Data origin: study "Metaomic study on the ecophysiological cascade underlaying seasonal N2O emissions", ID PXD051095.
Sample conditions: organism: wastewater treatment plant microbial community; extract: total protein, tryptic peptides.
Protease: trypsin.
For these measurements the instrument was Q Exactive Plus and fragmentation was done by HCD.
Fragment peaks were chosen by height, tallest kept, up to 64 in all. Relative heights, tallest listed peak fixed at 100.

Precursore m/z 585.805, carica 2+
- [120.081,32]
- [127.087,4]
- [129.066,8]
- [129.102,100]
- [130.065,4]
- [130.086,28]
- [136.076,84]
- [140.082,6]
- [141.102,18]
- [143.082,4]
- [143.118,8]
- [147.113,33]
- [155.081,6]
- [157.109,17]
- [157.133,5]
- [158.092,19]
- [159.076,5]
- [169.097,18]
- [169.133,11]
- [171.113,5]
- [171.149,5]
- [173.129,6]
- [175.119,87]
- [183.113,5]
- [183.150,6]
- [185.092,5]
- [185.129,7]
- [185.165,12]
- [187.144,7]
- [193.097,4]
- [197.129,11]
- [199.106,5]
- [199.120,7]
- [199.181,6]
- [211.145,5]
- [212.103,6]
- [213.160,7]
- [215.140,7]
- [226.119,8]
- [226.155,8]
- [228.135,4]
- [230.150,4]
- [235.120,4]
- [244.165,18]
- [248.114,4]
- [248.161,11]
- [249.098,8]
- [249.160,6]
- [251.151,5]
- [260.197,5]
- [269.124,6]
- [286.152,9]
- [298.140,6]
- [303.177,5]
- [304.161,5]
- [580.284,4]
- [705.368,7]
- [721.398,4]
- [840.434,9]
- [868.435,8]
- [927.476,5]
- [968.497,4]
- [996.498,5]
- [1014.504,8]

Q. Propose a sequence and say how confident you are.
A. RSSLFGGYQR (99%)

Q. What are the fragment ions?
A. 175.119 (y1), 136.076 (imm Y), 120.081 (imm F), 158.092 (y1-NH3), 157.109 (y1-H2O), 840.434 (y7), 286.152 (y2-NH3), 1014.504 (y9), 868.435 (b8), 705.368 (b7), 303.177 (y2), 996.498 (b9), 927.476 (y8), 580.284 (y5), 968.497 (a9)

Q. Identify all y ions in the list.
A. y1, y2, y5, y7, y8 and y9.

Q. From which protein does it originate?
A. Porin (AAW31_18185, A0A0F7KK60, Nitrosomonas communis), residues 382 to 391; number of other genes with the same peptide: 6.